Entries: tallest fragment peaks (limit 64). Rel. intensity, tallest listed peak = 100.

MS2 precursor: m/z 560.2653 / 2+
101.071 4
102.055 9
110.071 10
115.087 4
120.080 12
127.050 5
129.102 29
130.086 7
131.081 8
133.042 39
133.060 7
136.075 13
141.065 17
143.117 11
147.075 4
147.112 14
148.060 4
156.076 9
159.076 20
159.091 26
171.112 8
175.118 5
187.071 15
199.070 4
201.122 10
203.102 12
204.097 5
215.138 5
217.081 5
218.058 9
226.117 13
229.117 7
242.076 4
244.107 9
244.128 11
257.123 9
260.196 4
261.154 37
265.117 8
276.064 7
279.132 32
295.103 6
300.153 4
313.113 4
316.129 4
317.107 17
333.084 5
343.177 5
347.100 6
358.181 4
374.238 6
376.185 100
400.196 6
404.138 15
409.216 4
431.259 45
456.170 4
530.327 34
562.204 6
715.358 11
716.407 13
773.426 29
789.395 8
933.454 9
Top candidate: ADC[Carbamidomethyl]GWVGINK - firm
Modifications: carbamidomethylation on C3 | Theoretical neutral mass: 1118.5179 Da | Backbone bonds with an ion: 8 of 9 | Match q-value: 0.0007 | Observed mass: 1118.516 Da
Peak assignments: y1 147.112, y2 261.154, y3 374.238, y4 431.259, y5 530.327, y6 716.407, y7 773.426, y8 933.454, b2 187.071, b3 347.100, y1-H2O 129.102, y1-NH3 130.086, y2-NH3 244.128, a2 159.076, internal DC[Carbamidomethyl]G 333.084, internal GWV 343.177, internal GWVG 400.196, internal C[Carbamidomethyl]GW 404.138, immonium C(cam) 133.042, immonium W 159.091

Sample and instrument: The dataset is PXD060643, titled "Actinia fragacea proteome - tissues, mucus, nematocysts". The origin of the sample is Actinia fragacea. Conditions of this sample: extract: SDT buffer protein extract, trypsin digest. The digesting enzyme was trypsin. Peptides were fragmented with HCD and the spectra were recorded on Q Exactive HF.